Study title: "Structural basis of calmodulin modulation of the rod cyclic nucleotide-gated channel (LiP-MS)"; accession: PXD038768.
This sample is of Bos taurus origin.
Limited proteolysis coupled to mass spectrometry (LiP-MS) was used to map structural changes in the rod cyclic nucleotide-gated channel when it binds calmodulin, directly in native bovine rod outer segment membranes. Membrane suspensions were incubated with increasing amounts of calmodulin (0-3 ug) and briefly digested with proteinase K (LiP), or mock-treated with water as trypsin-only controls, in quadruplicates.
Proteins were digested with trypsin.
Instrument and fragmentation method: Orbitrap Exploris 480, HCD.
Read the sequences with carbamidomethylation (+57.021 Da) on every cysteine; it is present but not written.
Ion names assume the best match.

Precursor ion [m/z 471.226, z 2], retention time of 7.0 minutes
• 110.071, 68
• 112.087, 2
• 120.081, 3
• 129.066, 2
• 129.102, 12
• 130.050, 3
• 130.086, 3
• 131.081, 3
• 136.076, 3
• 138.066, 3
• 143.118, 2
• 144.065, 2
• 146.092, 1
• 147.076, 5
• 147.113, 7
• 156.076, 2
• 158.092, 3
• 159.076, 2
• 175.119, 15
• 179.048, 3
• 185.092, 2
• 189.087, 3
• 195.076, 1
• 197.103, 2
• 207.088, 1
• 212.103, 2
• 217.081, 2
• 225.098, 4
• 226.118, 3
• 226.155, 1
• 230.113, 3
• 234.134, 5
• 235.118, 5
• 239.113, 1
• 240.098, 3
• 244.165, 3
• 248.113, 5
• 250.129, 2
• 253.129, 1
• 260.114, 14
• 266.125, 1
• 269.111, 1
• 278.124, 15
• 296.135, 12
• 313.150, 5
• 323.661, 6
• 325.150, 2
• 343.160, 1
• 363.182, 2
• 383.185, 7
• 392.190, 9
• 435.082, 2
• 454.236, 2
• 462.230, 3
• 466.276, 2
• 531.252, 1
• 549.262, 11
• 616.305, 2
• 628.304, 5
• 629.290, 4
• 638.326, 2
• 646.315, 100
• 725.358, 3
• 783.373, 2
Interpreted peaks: 175.119 = y1 +R, 462.230 = y4 +ASE, 549.262 = y5 +S, 646.315 = y6 +P, 323.661 = y6 2+, 783.373 = y7 +H, 392.190 = y7 2+, 159.076 = b2 +AS, 296.135 = b3 +H, 158.092 = y1-NH3, 531.252 = y5-H2O, 628.304 = y6-H2O, 629.290 = y6-NH3, 383.185 = y7-H2O 2+, 278.124 = b3-H2O, 131.081 = a2, 185.092 = int(PS), 189.087 = int(SE-CO), 197.103 = int(SH-CO), 207.088 = int(SH-H2O), 217.081 = int(SE), 225.098 = int(SH), 235.118 = int(HP), 343.160 = int(PSAS), 110.071 = imm(H), 112.087 = imm(R-NH3)
Candidate: ASHPSASER - secure
Calculated monoisotopic mass: 940.4363 Da; Matched intensity: 70%; Bonds covered: 5 of 8; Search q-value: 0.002; Species: Bos taurus